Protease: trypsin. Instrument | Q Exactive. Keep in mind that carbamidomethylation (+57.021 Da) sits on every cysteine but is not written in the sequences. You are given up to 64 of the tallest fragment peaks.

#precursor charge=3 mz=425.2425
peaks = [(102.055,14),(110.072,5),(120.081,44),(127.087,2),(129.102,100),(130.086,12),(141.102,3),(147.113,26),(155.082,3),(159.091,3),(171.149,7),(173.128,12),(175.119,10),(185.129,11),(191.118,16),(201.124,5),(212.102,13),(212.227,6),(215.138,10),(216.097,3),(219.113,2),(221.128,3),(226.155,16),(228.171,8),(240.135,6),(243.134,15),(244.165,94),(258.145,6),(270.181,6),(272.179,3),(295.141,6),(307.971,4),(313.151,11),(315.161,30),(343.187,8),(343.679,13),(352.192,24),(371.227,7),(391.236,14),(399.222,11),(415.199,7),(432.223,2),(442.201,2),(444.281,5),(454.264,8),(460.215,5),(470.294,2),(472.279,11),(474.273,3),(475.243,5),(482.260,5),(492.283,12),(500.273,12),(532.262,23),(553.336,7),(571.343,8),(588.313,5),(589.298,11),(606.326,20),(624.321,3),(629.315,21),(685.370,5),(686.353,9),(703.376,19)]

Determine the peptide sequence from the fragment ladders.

Precursor: m/z 425.2425; charge: 3+; neutral mass: 1272.706 Da.

y series (read from the C-terminus; start 19.018, water plus a proton):
y1 147.113: +128.095 = K
y2 244.165: +97.052 = P
y3 391.236: +147.071 = F
y4 492.283: +101.047 = T
y5 606.326: +114.043 = N
y6 703.376: +97.050 = P
From the last y ion to the whole peptide (MH+): 570.34 = an unassigned stretch

We read the b series from the N-terminus, starting from a proton (1.007):
b2 228.171: +227.164 = possibly K + V (order not shown)
b4 470.294: +242.123 = possibly E + L/I, or K + N (order not shown)
b5 571.343: +101.049 = T

That gives [227.164][242.123]TPNTFPK; these steps do not settle the rest.

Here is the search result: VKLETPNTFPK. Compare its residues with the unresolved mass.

- VK: calculated 227.163, observed 227.164
- LE: calculated 242.127, observed 242.123
Whole peptide: calculated 1272.708 Da, measured 1272.706.

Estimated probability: 99%
Matched peaks: 102.055 E immonium, 120.081 F immonium, 129.102 y1-H2O, 130.086 y1-NH3, 147.113 y1, 212.102 internal-PN, 215.138 internal-LE-CO, 216.097 internal-NT, 226.155 y2-H2O, 228.171 b2, 243.134 internal-LE, 244.165 y2, 295.141 internal-TPN-H2O, 313.151 internal-TPN, 343.187 y6-H2O²⁺, 343.679 y6-NH3²⁺, 352.192 y6²⁺, 371.227 internal-KLE, 391.236 y3, 460.215 internal-PNTF, 470.294 b4, 472.279 internal-KLET, 474.273 y4-H2O, 492.283 y4, 553.336 b5-H2O, 571.343 b5, 588.313 y5-H2O, 589.298 y5-NH3, 606.326 y5, 685.370 y6-H2O, 686.353 y6-NH3, 703.376 y6